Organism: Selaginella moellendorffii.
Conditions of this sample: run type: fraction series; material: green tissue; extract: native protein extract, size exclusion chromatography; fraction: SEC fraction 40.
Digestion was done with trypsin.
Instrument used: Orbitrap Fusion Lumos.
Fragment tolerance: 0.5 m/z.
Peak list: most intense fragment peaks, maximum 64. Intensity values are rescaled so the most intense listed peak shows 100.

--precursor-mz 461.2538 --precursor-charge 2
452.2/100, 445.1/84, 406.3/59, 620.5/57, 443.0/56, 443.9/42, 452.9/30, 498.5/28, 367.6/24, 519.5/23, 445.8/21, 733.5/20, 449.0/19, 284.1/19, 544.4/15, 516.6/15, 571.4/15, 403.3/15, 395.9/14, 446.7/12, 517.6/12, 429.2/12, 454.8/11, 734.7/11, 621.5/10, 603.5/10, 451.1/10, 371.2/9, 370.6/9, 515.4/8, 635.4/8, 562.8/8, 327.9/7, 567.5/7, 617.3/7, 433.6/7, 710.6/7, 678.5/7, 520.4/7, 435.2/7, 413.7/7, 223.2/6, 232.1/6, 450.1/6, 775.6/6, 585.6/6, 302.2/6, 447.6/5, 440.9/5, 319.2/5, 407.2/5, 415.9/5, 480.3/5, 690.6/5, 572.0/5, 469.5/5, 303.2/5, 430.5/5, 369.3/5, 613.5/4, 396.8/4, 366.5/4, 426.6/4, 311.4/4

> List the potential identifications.
STITISSGR
ID confidence: very high, 99%
Competing matches: none

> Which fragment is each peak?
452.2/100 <p-H2O++>, 445.1/84 <none>, 406.3/59 <y4>, 620.5/57 <y6>, 443.0/56 <none>, 443.9/42 <none>, 452.9/30 <none>, 498.5/28 <b5-H2O>, 367.6/24 <y7++>, 519.5/23 <y5>, 445.8/21 <none>, 733.5/20 <y7>, 449.0/19 <none>, 284.1/19 <none>, 544.4/15 <none>, 516.6/15 <b5>, 571.4/15 <none>, 403.3/15 <b4>, 395.9/14 <none>, 446.7/12 <none>, 517.6/12 <none>, 429.2/12 <none>, 454.8/11 <none>, 734.7/11 <y7 M+1>, 621.5/10 <y6 M+1>, 603.5/10 <b6>, 451.1/10 <none>, 371.2/9 <none>, 370.6/9 <none>, 515.4/8 <none>, 635.4/8 <none>, 562.8/8 <none>, 327.9/7 <none>, 567.5/7 <none>, 617.3/7 <none>, 433.6/7 <none>, 710.6/7 <none>, 678.5/7 <none>, 520.4/7 <y5 M+1>, 435.2/7 <none>, 413.7/7 <none>, 223.2/6 <none>, 232.1/6 <none>, 450.1/6 <none>, 775.6/6 <none>, 585.6/6 <none>, 302.2/6 <none>, 447.6/5 <none>, 440.9/5 <none>, 319.2/5 <y3>, 407.2/5 <y4 M+1>, 415.9/5 <none>, 480.3/5 <none>, 690.6/5 <b7>, 572.0/5 <none>, 469.5/5 <none>, 303.2/5 <none>, 430.5/5 <none>, 369.3/5 <none>, 613.5/4 <none>, 396.8/4 <none>, 366.5/4 <none>, 426.6/4 <none>, 311.4/4 <none>

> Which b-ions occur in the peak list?
b4, b5, b6 and b7.

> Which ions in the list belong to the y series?
y3, y4, y5, y6 and y7.

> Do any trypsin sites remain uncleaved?
No site was missed.